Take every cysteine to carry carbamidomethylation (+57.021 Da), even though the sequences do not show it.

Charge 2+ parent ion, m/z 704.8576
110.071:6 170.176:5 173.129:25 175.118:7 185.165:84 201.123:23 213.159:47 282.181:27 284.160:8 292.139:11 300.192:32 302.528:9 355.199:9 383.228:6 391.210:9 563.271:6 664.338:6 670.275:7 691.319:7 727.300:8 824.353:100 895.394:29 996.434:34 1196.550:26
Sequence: VLSLTAPGHVGDQD, very strong, 99%
Precursor error: +0.9 ppm
Share of listed intensity explained: 89%
Precursor neutral mass: 1407.701 Da
Assignments: 110.071 = imm H | 173.129 = LS-CO internal | 185.165 = a2 | 201.123 = LS internal | 213.159 = b2 | 282.181 = b3-H2O | 292.139 = PGH internal | 300.192 = b3 | 383.228 = LTAP internal | 391.210 = PGHV internal | 670.275 = y6 | 727.300 = y7 | 824.353 = y8 | 895.394 = y9 | 996.434 = y10 | 1196.550 = y12

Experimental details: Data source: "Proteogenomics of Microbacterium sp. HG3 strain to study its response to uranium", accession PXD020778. The biological material was derived from Microbacterium sp. Conditions of this sample: strain: HG3. Enzymatic digestion was performed using trypsin. The experiment used Q Exactive HF as its mass spectrometer.